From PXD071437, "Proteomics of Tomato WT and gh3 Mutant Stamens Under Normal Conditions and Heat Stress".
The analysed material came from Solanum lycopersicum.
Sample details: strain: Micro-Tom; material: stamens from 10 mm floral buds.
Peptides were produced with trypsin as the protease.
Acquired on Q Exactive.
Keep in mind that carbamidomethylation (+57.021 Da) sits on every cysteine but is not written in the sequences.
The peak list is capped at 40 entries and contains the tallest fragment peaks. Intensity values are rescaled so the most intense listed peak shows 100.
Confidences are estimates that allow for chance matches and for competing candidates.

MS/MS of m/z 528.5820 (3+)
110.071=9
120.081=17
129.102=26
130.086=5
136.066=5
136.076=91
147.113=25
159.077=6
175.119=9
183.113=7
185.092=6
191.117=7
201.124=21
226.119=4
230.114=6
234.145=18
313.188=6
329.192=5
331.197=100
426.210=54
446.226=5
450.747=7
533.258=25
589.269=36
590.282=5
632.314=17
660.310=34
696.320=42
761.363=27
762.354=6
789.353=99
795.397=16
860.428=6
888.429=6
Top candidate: RPGDYAEVYSDPSK
ID confidence: 99%
Could also be: none close
PTMs: none
Chemical formula: C69H102N18O25
Calculated monoisotopic mass: 1582.7264 Da
Mass error: -1.4 ppm
Share of listed intensity explained: 83%
Residues whose order the peaks leave open: R1-D4
Peak annotations:
| m/z | ion |
|---|---|
| 129.102 | y1-H2O |
| 130.086 | y1-NH3 |
| 136.076 | immonium Y |
| 147.113 | y1 |
| 185.092 | int PS |
| 234.145 | y2 |
| 313.188 | y3-H2O |
| 331.197 | y3 |
| 426.210 | b4 |
| 446.226 | y4 |
| 533.258 | y5 |
| 589.269 | b5 |
| 632.314 | a6 |
| 660.310 | b6 |
| 696.320 | y6 |
| 761.363 | a7 |
| 789.353 | b7 |
| 860.428 | a8 |
| 888.429 | b8 |